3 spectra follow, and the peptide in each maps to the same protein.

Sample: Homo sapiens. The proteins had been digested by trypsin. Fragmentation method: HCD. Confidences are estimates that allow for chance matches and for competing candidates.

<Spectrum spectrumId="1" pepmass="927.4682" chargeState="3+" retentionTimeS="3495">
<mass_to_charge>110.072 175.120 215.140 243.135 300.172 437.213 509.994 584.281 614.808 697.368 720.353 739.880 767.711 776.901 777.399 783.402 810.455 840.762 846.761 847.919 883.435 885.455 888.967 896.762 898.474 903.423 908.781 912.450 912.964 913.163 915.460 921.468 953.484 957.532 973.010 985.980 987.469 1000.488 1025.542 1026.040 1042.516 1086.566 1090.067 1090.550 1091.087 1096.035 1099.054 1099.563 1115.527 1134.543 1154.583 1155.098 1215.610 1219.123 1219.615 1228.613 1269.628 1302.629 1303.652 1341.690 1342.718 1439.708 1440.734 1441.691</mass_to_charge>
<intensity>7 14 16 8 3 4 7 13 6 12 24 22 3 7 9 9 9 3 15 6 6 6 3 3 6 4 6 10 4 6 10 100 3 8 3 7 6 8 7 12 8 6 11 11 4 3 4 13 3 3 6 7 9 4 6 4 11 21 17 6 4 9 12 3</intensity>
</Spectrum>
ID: ELTEEEKQQILHSEEFLIFFDR
Est. probability: 0.99
Fragment annotation:
110.072	imm(H)
175.120	y1
215.140	a2
243.135	b2
437.213	y3
584.281	y4
614.808	b10(2+)
697.368	y5
720.353	y11(2+)
739.880	b12(2+)
776.901	y12(2+)
777.399	y12(2+) 13C
783.402	b13(2+)
810.455	y6
846.761	y20(3+)
847.919	b14(2+)
888.967	y14-NH3(2+)
903.423	b15-H2O(2+)
912.450	b15(2+)
921.468	parent-H2O(3+)
957.532	y7
985.980	b16(2+)
987.469	b8
1025.542	y16(2+)
1026.040	y16(2+) 13C
1042.516	b17(2+)
1086.566	y8
1090.067	y17(2+)
1090.550	b18-NH3(2+)
1099.054	b18(2+)
1115.527	b9
1154.583	y18(2+)
1215.610	y9
1219.123	y19(2+)
1219.615	y19(2+) 13C
1228.613	b10
1269.628	y20(2+)
1302.629	y10
1303.652	b21(2+)
1341.690	b11
1439.708	y11

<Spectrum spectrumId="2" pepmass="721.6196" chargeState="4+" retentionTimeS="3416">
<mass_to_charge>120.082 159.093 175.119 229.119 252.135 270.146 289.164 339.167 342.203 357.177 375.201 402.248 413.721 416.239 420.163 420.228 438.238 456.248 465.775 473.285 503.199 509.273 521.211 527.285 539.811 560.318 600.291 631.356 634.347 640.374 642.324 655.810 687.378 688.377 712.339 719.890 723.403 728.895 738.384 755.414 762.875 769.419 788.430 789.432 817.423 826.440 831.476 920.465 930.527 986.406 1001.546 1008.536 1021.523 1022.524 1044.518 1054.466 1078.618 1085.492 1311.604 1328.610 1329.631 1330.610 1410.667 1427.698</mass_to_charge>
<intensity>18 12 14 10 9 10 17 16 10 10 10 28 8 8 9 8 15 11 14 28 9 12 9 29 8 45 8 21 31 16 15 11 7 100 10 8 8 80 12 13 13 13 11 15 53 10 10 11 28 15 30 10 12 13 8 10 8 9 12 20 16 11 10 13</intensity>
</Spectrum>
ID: LDLWNLNNDTEVPTASVAIEGASALNR
Est. probability: 0.99
Fragment annotation:
159.093	imm(W)
175.119	y1
229.119	b2
252.135	int. PTA-H2O
270.146	int. PTA
289.164	y2
342.203	b3
357.177	int. PTAS
402.248	y3
456.248	int. PTASV
473.285	y4
527.285	int. PTASVA
560.318	y5
631.356	y6
642.324	b5
688.377	y7
719.890	y15-H2O(2+)
728.895	y15(2+)
738.384	b6-NH3
755.414	b6
769.419	y16-H2O(2+)
817.423	y8
1001.546	y10
1311.604	b11-NH3
1328.610	b11
1410.667	b12-NH3
1427.698	b12

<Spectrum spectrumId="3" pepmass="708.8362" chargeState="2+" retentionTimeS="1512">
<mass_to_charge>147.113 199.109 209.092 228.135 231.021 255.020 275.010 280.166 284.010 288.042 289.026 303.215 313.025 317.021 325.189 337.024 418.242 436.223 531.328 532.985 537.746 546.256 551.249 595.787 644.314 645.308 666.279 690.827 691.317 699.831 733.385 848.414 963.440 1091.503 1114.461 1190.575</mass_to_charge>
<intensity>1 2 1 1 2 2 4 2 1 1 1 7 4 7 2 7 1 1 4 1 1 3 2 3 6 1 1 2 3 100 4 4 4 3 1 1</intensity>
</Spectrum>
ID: EPVQDDSDLDRK
Est. probability: 0.99
Fragment annotation:
147.113	y1
199.109	a2
209.092	b2-H2O
228.135	int. VQ
303.215	y2
325.189	int. PVQ
418.242	y3
436.223	b4-H2O
531.328	y4
537.746	y9-NH3(2+)
546.256	y9(2+)
551.249	b5-H2O
595.787	y10(2+)
644.314	y11(2+)
666.279	b6-H2O
699.831	parent-H2O(2+)
733.385	y6
848.414	y7
963.440	y8
1091.503	y9
1114.461	b10
1190.575	y10

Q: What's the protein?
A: Cytoplasmic dynein 1 intermediate chain 1 (DYNC1I1, O14576).

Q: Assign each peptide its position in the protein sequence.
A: EPVQDDSDLDRK (44-55), ELTEEEKQQILHSEEFLIFFDR (215-236), LDLWNLNNDTEVPTASVAIEGASALNR (557-583).

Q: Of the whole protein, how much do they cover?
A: Coverage = 61/645 residues = 9%.